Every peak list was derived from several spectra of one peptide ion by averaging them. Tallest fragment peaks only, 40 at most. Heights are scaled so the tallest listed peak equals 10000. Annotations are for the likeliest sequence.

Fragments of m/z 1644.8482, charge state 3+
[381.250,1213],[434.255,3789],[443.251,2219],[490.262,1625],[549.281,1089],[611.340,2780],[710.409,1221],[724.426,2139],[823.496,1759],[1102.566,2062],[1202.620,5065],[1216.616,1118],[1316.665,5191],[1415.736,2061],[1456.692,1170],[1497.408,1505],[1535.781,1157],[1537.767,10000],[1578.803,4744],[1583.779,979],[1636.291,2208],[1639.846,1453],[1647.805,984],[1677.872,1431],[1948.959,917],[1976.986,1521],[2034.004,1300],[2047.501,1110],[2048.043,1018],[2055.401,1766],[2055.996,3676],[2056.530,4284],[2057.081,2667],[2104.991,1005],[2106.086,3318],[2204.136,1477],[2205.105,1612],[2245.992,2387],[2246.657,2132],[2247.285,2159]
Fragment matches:
1316.67,y11+
1202.62,y10+
1578.80,y13+
434.26,y3+
611.34,b6+
443.25,b4+
724.43,b7+
1102.57,y19++
1415.74,y12+
823.50,b8+
490.26,int(QVYV)
2205.11,y19+ isotope
2204.14,y19+
1677.87,y14+
2034.00,y17+
381.25,int(PAIV)
1216.62,y21++
549.28,y4+
Proposed peptide: SLELPAIVGTGSVTSQVKNDDYLILDAVNNQVYVNPTNEVIDKMR
Confidence: very likely, 90%
Alternatives: none
Elemental formula: C215H351N57O73S
Calculated monoisotopic mass: 4931.5226 Da
Share of listed intensity explained: 47%
Cleavages seen: 14 of 44
Residues the ladder does not order: S1-L4, P5-A6, G9-I24, L25-D26, A27-V28, N29-Q31, P36-I41, K43-R45

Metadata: This one is from Escherichia coli. The spectra were recorded with HCD fragmentation.